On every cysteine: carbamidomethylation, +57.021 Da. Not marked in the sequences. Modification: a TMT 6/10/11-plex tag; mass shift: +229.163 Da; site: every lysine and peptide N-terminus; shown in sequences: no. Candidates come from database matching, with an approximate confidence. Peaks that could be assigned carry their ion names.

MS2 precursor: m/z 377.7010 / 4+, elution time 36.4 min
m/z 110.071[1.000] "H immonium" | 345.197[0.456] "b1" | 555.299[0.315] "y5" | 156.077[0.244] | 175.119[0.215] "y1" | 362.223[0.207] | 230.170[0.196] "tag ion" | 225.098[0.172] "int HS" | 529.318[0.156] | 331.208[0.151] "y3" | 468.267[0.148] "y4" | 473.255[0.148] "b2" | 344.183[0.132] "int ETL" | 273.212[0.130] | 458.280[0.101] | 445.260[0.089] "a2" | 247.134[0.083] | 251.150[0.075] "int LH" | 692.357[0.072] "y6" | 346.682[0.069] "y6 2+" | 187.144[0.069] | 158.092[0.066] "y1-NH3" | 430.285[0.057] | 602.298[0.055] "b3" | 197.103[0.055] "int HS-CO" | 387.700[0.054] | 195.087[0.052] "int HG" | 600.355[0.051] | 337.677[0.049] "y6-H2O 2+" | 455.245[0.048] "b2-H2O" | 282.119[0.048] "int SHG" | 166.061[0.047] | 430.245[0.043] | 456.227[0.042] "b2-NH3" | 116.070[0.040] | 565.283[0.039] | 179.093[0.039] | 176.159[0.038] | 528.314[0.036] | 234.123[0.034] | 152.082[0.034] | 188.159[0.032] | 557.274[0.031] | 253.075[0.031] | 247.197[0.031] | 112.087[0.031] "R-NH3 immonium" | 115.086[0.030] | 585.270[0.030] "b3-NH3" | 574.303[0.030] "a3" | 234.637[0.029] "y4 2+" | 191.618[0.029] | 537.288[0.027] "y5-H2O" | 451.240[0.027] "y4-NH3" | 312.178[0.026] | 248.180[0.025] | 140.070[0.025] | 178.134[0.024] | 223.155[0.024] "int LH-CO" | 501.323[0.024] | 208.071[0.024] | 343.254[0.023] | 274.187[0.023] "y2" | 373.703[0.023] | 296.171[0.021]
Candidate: DQETLHSHGVR
Posterior probability: 99%
Modifications: only the fixed ones
Elemental formula: C60[13C]4H103N20[15N]O21
Calculated mass: 1506.7742 Da
Error: +0.5 ppm
Protein match: RanBP-type and C3HC4-type zinc finger-containing protein 1 (RBCK1, Q9BYM8)
Location: 110-120
Residues the ladder does not order: T4-L5

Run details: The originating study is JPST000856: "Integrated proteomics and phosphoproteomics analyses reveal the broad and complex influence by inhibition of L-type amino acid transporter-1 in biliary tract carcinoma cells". This one is from Homo sapiens. Recorded for this sample: strain: KKU-100; material: biliary tract cancer cells; extract: whole proteome. Peptides were generated by digestion with trypsin. For these measurements the instrument was Q Exactive.